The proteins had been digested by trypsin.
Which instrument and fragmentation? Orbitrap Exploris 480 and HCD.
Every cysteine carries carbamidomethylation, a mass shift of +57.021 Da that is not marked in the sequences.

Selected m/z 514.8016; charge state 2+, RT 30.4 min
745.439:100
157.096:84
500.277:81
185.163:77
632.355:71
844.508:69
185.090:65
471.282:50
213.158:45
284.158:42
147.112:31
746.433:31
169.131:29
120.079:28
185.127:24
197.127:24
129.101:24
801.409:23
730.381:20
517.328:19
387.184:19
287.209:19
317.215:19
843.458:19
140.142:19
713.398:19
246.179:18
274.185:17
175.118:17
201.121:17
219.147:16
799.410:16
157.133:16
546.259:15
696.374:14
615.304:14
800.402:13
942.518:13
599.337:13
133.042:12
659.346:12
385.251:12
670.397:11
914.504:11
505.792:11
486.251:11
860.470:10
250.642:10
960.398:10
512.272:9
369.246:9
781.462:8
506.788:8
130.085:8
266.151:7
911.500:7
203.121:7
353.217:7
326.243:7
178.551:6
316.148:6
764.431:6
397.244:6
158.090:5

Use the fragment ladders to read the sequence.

For the precursor at m/z 514.8016 in charge state 2+, the neutral mass is 1027.589 Da.

Take water plus a proton (19.018) as the start and read the y series from the C-terminus:
y1 147.112: +128.094 = K
y2 246.179: +99.067 = V
y3 317.215: +71.036 = A
y5 517.328: +200.113 = possibly L/I + S, or T + V (order not shown)
y6 632.355: +115.027 = D
y7 745.439: +113.084 = L/I
y8 844.508: +99.069 = V
Taking the last y ion from MH+ leaves 184.09 = possibly P + S (order not shown)

b series, reading in from the N-terminus, initial value a proton (1.007):
b2 185.090: +184.083 = possibly P + S (order not shown)
b3 284.158: +99.068 = V
b4 397.244: +113.086 = L/I
b5 512.272: +115.028 = D

Partial sequence: (184.083 Da)VLD(200.113 Da)AVK. L is written for L/I.

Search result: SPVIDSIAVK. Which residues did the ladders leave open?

184.083 Da is SP, whose residues add up to 184.085.
200.113 Da is SI, whose residues add up to 200.116.
The whole peptide comes to 1027.591 Da, against 1027.589 measured.

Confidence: 99%
Fragment matches:
y1-18: 129.10
y1-17: 130.09
y1: 147.11
a2: 157.10
internal IA-28: 157.13
internal PV-28: 169.13
b2: 185.09
internal IA: 185.13
internal VI-28: 185.16
internal PV: 197.13
internal SI: 201.12
internal VI: 213.16
y2: 246.18
b3-18: 266.15
b3: 284.16
internal IDS: 316.15
y3: 317.22
a4: 369.25
internal DSIA: 387.18
b4: 397.24
y9^2+: 471.28
prec-18^2+: 505.79
b5: 512.27
y5: 517.33
y6: 632.36
y7: 745.44
y8: 844.51